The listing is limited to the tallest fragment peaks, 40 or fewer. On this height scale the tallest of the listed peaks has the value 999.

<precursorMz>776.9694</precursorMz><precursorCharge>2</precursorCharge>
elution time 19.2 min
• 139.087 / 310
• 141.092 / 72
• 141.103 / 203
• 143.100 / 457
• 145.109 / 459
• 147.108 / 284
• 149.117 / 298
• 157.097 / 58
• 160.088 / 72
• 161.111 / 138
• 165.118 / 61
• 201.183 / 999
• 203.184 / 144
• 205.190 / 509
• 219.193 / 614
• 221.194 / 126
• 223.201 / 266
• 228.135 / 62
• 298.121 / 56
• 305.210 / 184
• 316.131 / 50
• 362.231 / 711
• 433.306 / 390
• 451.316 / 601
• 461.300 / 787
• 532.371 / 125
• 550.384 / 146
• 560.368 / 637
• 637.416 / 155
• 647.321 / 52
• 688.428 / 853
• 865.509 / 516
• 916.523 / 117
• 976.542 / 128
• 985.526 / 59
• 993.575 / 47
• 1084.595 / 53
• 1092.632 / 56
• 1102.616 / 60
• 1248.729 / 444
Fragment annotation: internal-VQ (228.14), internal-PMS-H2O (298.12), cleaved tag (305.21), internal-PMS (316.13), b1 (362.23), a2 (433.31), y1 (451.32), b2 (461.30), a3 (532.37), y2 (550.38), b3 (560.37), y3 (637.42), b4 (688.43), y5 (865.51), b6 (916.52), y6-NH3 (976.54), y6 (993.58), y7 (1092.63), b8 (1102.62)
Likeliest peptide: (+304.21)-GVVQPMSVK(+304.21) (prob. 99%)
Modifications: an iTRAQ 8-plex tag on the N-terminus and an iTRAQ 8-plex tag on K9
Formula: C55[13C]14H121N17[15N]2O18S
Precursor mass error: -1.6 ppm
Explained intensity: 50%
Order not shown by the fragments: P5-M6

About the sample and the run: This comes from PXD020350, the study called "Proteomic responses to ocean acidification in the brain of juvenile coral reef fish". Taxonomy: Acanthochromis polyacanthus. The sample: material: whole brain; time: juvenile, 5 weeks old; extract: protein, tryptic peptides, SCX fractionated; mixed channels: control and elevated CO2 (short-term, long-term, inter-generational) for sensitive and tolerant parental phenotypes. Protease: trypsin. Instrument: Q Exactive HF.